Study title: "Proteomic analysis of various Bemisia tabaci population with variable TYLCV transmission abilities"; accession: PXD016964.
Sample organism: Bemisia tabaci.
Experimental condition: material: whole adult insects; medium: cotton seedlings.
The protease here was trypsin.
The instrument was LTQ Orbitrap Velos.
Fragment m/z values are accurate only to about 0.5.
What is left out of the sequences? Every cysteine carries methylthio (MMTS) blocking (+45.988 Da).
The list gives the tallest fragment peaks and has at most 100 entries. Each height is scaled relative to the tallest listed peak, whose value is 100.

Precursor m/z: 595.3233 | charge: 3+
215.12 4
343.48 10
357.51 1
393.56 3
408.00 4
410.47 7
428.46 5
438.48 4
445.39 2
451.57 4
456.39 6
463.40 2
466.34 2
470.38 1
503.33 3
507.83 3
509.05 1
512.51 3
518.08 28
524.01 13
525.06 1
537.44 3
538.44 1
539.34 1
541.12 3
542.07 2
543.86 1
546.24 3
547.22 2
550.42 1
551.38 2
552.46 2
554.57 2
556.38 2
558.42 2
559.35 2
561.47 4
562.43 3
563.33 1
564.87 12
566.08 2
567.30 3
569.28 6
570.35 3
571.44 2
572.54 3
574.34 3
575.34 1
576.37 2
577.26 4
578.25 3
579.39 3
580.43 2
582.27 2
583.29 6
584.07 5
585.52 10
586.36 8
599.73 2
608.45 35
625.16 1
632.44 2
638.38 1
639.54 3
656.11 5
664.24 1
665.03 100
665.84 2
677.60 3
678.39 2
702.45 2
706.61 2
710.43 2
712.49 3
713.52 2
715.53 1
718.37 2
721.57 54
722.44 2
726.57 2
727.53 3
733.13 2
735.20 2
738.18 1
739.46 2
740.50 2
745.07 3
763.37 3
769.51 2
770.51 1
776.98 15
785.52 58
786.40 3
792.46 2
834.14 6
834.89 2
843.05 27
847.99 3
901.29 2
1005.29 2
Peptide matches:
1) VDQILSNLSTLHQTSK, 99%
Modified residues: none | Formula: C76H130N22O27 | Share of listed intensity explained: 60% | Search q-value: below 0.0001 | Precursor neutral mass: 1782.948 Da | Residues the ladder does not order: L8-K16
Matched peaks:
215.12 → b2
343.48 → b3
456.39 → b4
507.83 → y9^2
518.08 → y14-H2O^3
524.01 → y14^3
551.38 → b5-H2O
564.87 → y10^2
569.28 → b5
608.45 → y11^2
665.03 → y12^2
721.57 → y13^2
785.52 → y14^2
843.05 → y15^2